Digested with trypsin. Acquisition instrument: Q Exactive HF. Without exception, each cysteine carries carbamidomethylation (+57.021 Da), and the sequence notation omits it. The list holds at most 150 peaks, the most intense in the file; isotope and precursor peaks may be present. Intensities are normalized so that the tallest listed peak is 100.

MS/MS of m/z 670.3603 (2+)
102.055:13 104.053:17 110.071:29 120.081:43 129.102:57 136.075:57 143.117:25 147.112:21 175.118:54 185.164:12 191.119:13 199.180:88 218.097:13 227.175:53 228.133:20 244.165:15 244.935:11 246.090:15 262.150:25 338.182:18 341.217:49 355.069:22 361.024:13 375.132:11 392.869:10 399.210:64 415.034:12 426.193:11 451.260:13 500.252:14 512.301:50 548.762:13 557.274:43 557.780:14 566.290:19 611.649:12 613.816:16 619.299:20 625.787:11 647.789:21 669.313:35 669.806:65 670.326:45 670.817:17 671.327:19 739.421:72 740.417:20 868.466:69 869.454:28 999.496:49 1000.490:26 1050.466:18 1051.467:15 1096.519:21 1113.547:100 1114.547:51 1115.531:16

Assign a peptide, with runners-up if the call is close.
LLNMENLLHSR
Confidence in the match: near certain
Other contenders: nothing close

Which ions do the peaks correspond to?
175.118 y1
262.150 y2
399.210 y3
512.301 y4
739.421 y6
868.466 y7
999.496 y8
500.252 y8 2+
1113.547 y9
557.274 y9 2+
613.816 y10 2+
227.175 b2
341.217 b3
1096.519 y9-NH3
548.762 y9-NH3 2+
199.180 a2
218.097 internal-NM-CO
228.133 internal-LN
246.090 internal-NM
338.182 internal-LHS
375.132 internal-NME
102.055 Imm-E
104.053 Imm-M
110.071 Imm-H
557.780 y9 2+ iso1
1114.547 y9 iso1

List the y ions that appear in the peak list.
y1, y2, y3, y4, y6, y7, y8, y9 and y10.

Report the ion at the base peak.
The identity of the m/z 1113.547 peak is y9: the last 9 residues (NMENLLHSR), charge 1+.

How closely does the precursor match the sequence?
Theory gives m/z 670.3612; the error is then -1.3 ppm.